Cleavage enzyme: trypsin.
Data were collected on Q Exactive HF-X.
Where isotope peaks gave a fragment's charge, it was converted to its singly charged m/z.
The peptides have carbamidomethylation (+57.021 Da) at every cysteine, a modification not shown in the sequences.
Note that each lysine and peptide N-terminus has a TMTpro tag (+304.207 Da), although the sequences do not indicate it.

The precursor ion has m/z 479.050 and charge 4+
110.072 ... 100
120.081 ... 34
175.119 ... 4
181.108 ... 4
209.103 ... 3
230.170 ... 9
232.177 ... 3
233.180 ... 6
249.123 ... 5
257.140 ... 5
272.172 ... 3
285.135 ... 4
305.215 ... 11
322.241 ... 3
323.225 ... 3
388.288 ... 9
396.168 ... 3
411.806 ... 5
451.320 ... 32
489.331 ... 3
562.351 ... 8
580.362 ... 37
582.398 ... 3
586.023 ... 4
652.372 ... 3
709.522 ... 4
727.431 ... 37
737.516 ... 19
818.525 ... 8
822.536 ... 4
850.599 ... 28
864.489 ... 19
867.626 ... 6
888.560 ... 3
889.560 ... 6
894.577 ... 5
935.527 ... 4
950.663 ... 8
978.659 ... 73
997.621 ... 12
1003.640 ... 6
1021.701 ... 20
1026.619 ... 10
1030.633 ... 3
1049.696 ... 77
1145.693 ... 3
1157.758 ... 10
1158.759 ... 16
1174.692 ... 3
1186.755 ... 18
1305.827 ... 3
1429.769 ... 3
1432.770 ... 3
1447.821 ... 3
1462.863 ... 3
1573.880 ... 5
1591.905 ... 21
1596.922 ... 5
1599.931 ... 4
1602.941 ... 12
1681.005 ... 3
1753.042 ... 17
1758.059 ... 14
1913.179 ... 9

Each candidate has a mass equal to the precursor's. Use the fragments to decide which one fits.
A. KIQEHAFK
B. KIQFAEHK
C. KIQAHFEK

Which one? C, KIQAHFEK. The b and y ion matches total 6 for A, 6 for B and 11 for C.

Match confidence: almost certain, 99%
Peak annotations:
  110.072 imm. H
  1049.696 b4
  978.659 b3
  580.362 y2
  727.431 y3
  120.081 imm. F
  451.320 y1
  850.599 b2
  1021.701 a4
  737.516 b1
  864.489 y4
  1186.755 b5
  1158.759 a5
  305.215 whole tag
  1913.179 precursor
  950.663 a3
  562.351 y2-H2O
  257.140 internal HF-CO
  181.108 internal AH-CO
  285.135 internal HF
  935.527 y5
  709.522 a1
  1462.863 b7
  209.103 internal AH